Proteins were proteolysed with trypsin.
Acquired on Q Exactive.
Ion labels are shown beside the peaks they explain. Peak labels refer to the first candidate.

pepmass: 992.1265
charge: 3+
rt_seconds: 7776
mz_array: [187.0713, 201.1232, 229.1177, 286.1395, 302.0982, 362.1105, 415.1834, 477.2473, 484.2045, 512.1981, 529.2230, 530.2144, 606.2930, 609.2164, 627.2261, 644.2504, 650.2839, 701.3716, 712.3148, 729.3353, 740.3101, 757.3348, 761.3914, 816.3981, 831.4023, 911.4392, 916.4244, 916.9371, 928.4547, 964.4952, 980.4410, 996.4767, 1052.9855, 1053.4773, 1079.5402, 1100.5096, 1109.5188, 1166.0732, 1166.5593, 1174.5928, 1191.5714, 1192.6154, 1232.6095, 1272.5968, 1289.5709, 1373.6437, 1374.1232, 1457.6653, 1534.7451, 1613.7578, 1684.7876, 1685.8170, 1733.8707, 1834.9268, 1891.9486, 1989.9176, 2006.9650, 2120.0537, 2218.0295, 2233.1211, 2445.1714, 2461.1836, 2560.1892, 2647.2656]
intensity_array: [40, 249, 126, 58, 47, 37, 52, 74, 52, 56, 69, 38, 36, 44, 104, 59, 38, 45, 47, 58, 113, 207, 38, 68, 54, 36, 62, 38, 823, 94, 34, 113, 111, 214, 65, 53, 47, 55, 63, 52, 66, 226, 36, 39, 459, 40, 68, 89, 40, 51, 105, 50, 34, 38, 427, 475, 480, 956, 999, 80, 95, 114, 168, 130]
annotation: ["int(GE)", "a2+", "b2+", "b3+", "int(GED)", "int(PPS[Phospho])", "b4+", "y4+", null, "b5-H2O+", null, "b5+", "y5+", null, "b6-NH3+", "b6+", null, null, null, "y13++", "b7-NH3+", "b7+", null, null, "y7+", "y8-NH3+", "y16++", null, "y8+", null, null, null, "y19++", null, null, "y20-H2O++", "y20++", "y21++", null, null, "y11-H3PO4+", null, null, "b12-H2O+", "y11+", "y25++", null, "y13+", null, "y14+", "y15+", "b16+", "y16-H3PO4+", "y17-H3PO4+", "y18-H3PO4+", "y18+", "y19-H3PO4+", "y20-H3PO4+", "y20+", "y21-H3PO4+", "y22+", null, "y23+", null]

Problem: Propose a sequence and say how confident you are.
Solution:
1) DLGEDNILDGTFARPAPPS[Phospho]PPQEAQMK - 99%

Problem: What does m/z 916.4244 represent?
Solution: m/z 916.4244 = y16++; the last 16 residues (FARPAPPSPPQEAQMK), charge 2+.

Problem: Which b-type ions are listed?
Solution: b2, b3, b4, b5, b6, b7 and b16.

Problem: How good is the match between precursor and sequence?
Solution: Expected m/z 992.1266; deviation -0.1 ppm.